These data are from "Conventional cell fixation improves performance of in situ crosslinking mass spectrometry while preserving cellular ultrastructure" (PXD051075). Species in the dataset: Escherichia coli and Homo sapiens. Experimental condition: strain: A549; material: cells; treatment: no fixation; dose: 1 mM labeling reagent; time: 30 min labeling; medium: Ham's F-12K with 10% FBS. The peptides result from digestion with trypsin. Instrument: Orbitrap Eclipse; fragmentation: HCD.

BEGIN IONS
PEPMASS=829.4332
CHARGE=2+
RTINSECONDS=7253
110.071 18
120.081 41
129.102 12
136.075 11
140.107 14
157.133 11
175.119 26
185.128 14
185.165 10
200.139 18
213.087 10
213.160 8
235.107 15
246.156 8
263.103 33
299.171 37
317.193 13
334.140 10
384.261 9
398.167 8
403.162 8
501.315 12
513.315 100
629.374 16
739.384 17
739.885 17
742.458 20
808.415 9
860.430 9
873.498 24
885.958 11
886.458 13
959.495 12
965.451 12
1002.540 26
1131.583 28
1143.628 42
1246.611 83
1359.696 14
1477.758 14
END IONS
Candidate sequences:
* LANIDEEMLQK[+56.0262]AAR, probability 90%
Modified residues: propionylation on K11; Chemical formula: C70H120N20O24S; Calculated mass: 1656.8505 Da; Mass error: +0.8 ppm; Backbone bonds with an ion: 12 of 13; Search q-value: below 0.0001; Organism: Homo sapiens; Observed mass: 1656.852 Da; Stretches of unproven order: L1-A2
Fragment matches:
157.13  a2
175.12  y1
185.13  b2
246.16  y2
299.17  b3
317.19  y3
501.32  y4
629.37  y5
742.46  y6
873.50  y7
1002.54  y8
1131.58  y9
1246.61  y10
1359.70  y11